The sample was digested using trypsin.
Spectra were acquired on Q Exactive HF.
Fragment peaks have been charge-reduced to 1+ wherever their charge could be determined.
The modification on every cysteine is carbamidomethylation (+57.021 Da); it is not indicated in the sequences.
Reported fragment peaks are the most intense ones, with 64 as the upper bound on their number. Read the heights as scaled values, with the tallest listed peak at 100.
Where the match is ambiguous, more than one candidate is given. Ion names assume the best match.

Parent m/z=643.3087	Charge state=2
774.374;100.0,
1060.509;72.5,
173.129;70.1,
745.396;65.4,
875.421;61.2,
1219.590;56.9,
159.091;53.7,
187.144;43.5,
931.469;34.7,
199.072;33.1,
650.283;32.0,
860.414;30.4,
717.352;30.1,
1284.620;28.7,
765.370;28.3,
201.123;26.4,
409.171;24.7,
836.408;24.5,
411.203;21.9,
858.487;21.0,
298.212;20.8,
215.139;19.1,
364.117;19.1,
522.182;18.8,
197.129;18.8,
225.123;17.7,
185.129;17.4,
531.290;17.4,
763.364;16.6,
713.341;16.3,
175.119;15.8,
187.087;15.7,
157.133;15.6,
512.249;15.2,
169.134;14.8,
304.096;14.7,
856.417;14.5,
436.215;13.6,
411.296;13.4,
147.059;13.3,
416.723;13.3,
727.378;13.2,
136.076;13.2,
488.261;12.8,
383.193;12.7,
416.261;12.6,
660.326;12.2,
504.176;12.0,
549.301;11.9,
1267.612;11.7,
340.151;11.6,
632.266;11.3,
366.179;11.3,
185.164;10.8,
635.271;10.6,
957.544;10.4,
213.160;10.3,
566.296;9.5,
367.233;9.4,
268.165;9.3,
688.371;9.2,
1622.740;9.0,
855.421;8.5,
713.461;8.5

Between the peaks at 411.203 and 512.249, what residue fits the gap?
The spacing of 101.046 matches threonine (T), whose residue mass is 101.048.

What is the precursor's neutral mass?
Evaluating 2 × (m/z − 1.00728) gives 1284.603 Da.

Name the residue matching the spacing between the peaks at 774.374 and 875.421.
Gap 101.047: threonine (T), residue mass 101.048.

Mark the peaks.
ion	m/z
Imm-W	159.09
y1	175.12
a2	197.13
b2	225.12
b3	411.20
y4	416.26
b4	512.25
y5	531.29
y6	660.33
y7	717.35
y8	774.37
y9	875.42

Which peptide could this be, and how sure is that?
- [Gln->pyro-Glu]-QLWTGGEDGALR - 0.99

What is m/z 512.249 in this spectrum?
The peak at m/z 512.249 belongs to b4, i.e. the first 4 residues (QLWT), charge 1+.

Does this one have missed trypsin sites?
No site was missed.

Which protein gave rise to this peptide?
Type II inositol polyphosphate 5-phosphatase 15 (IP5P15, Q84W55), residues 139 to 150; it is shared, with other genes numbering 2.